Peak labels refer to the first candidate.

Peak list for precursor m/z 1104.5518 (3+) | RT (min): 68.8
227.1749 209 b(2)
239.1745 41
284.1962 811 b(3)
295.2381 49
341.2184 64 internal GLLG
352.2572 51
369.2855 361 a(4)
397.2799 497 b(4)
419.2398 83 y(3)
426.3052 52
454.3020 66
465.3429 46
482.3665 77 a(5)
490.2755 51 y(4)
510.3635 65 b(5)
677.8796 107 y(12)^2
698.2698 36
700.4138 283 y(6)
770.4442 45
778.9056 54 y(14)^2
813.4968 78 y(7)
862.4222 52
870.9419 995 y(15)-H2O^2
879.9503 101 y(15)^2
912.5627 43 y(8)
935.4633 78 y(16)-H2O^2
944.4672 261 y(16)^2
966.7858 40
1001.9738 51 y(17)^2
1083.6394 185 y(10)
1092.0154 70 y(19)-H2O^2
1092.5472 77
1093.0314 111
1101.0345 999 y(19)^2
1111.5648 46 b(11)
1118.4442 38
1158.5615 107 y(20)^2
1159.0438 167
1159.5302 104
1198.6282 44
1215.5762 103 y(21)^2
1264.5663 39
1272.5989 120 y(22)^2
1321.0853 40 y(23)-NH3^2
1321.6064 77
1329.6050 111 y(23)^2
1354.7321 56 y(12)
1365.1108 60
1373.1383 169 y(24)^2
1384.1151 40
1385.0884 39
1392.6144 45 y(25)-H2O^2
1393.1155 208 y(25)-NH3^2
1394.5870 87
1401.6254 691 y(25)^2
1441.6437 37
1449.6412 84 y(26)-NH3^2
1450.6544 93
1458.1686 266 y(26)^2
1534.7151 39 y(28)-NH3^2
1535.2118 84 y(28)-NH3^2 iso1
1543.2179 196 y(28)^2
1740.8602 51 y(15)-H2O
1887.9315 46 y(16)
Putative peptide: IIGLLGSNNNDPTDEW(+15.99)SDRDGNVLPLAPFR (confidence 90%)
Elemental formula: C144H223N41O49 | Calculated mass: 3310.6218 Da | Mass error: +3.5 ppm | Intensity explained: 84% | Cleavages seen: 21 of 29 | Protein match: VWFD domain-containing protein (CAUS1442_LOCUS2812, A0A7R9WQ56) | Order not fixed by the main ion series: P12-T13, S17-D18, R19-D20, G21-N22, P25-L26, P28-R30

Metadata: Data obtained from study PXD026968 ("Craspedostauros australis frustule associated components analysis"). The biological material was derived from Craspedostauros australis. Proteomic characterization of frustule associated components (FACs) from the fouling diatom Craspedostauros australis, to identify the polypeptide (caFAP1) that forms the cell wall coating. Anion-exchange purified FACs were analysed as gel bands, and the whole urea/DTT cell wall extract was analysed in gel pieces. The proteins were cleaved with trypsin. Spectra were acquired on Q Exactive HF.